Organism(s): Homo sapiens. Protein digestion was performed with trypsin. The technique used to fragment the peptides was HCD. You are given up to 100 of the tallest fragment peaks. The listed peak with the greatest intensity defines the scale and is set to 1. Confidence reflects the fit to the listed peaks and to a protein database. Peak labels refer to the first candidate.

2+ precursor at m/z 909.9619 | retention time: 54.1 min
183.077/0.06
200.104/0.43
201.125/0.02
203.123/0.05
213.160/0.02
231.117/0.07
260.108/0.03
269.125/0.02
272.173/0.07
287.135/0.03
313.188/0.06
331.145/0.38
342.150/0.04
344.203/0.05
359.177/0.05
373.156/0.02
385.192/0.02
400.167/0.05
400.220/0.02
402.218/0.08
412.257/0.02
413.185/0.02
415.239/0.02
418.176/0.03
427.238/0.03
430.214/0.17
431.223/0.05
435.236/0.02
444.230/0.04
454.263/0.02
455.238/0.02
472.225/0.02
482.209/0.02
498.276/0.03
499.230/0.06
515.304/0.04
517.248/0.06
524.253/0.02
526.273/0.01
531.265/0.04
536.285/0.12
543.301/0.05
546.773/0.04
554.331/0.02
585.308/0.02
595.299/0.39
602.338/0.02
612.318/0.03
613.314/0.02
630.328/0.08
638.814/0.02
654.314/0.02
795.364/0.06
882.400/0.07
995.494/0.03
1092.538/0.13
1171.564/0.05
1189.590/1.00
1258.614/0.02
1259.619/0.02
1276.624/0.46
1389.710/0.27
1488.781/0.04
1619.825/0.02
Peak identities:
m/z 272.173: y2
m/z 435.236: y3
m/z 536.285: y4
m/z 795.364: y7
m/z 882.400: y8
m/z 1092.538: y10
m/z 546.773: y10++
m/z 1189.590: y11
m/z 595.299: y11++
m/z 1276.624: y12
m/z 638.814: y12++
m/z 1389.710: y13
m/z 1488.781: y14
m/z 1619.825: y15
m/z 200.104: b2
m/z 331.145: b3
m/z 430.214: b4
m/z 543.301: b5
m/z 630.328: b6
m/z 1258.614: y12-H2O
m/z 183.077: b2-NH3
m/z 413.185: b4-NH3
m/z 526.273: b5-NH3
m/z 612.318: b6-H2O
m/z 402.218: a4
m/z 515.304: a5
m/z 602.338: a6
m/z 201.125: int LS
m/z 203.123: int MV-CO
m/z 213.160: int VL
m/z 231.117: int MV
m/z 260.108: int QM
m/z 344.203: int MVL
m/z 359.177: int QMV
m/z 1259.619: y12-H2O 13C
Peptide: AQMVLSPPLSGSDTYPR [99%]
Modified residues: none; Theoretical neutral mass: 1817.8982 Da; Matched intensity: 83%; Protein's organism: Homo sapiens; Neutral mass: 1817.909 Da